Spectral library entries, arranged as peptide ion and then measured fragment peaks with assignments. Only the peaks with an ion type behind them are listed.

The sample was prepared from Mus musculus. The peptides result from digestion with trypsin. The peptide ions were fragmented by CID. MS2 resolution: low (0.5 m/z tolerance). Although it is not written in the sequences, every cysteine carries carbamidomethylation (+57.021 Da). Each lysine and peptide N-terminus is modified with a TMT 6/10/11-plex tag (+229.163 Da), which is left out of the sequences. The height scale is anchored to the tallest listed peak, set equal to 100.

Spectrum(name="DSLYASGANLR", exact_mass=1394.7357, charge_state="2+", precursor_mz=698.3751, ions={345.1: (25, "b1"), 385.1: (4, "y3-NH3"), 404.1: (4, "a2"), 432.1: (18, "b2"), 513.0: (3, "y5-NH3"), 530.1: (9, "y5"), 545.2: (36, "b3"), 617.2: (19, "y6"), 618.3: (3, "y6 13C"), 680.3: (19, "a4"), 688.2: (45, "y7"), 689.4: (100, "p-H2O++"), 708.1: (29, "b4"), 709.2: (3, "b4 13C"), 779.1: (28, "b5"), 780.0: (4, "b5 13C"), 848.2: (3, "b6-H2O"), 851.1: (36, "y8"), 866.2: (15, "b6"), 923.3: (5, "b7"), 964.2: (14, "y9"), 965.1: (3, "y9 13C"), 966.4: (3, "a8"), 994.3: (14, "b8"), 1051.4: (62, "y10"), 1108.4: (23, "b9"), 1221.3: (17, "b10"), 1222.3: (3, "b10 13C")})
Reliability: very high, 99%

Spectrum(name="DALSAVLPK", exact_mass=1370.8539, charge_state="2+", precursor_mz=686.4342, ions={345.2: (7, "b1"), 376.2: (19, "y1"), 473.2: (100, "y2"), 474.2: (17, "y2 13C"), 529.2: (22, "b3"), 530.2: (4, "b3 13C"), 586.2: (27, "y3"), 616.2: (19, "b4"), 669.1: (25, "b5-H2O"), 670.1: (11, "b5-H2O 13C"), 677.0: (22, "p-H2O++"), 756.4: (8, "y5"), 786.1: (42, "b6"), 787.1: (4, "b6 13C"), 843.4: (22, "y6"), 899.3: (80, "b7"), 956.4: (6, "y7"), 1027.5: (6, "y8")})
Reliability: very high, 99%

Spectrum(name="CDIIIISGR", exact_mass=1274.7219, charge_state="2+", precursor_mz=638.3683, ions={319.1: (9, "y3"), 362.2: (7, "a1"), 390.1: (9, "b1"), 432.2: (12, "y4"), 505.2: (93, "b2"), 506.3: (13, "b2 13C"), 545.3: (13, "y5"), 590.3: (14, "a3"), 618.2: (34, "b3"), 629.4: (71, "p-H2O++"), 731.2: (45, "b4"), 732.1: (5, "b4 13C"), 771.4: (100, "y7"), 772.5: (12, "y7 13C"), 844.3: (49, "b5"), 886.3: (20, "y8"), 957.5: (43, "b6"), 1044.5: (9, "b7")})
Reliability: very high, 99%

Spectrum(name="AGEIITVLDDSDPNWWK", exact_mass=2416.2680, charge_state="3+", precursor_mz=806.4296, ions={376.2: (42, "y1"), 480.5: (37, "y5++"), 562.3: (46, "y2"), 563.3: (17, "y2 13C"), 581.1: (8, "y7++"), 672.8: (17, "b11++"), 713.2: (18, "b5"), 748.3: (10, "y3"), 835.3: (8, "b14++"), 913.4: (20, "b7"), 914.5: (11, "b7 13C"), 928.7: (100, "b15++"), 959.6: (18, "y5"), 1022.0: (40, "b16++"), 1026.4: (8, "b8"), 1458.6: (14, "b12"), 1459.6: (12, "b12 13C")})
Reliability: very high, 99%

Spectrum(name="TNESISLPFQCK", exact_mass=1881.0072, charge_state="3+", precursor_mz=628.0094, ions={376.2: (21, "y1"), 377.3: (4, "y1 13C"), 422.3: (27, "b6-H2O++"), 454.9: (100, "y5++"), 478.9: (71, "b7-H2O++"), 487.8: (10, "b7++"), 511.2: (8, "y6++"), 536.2: (22, "y2 or b8++"), 554.8: (7, "y7++"), 610.1: (9, "b9++"), 622.3: (11, "p-H2O+++"), 647.2: (3, "y3-NH3"), 664.2: (6, "y3"), 754.3: (32, "b11++"), 774.2: (5, "b5"), 811.2: (5, "y4"), 908.2: (43, "y5"), 909.2: (23, "y5 13C"), 974.2: (37, "b7"), 975.3: (23, "b7 13C")})
Reliability: very high, 99%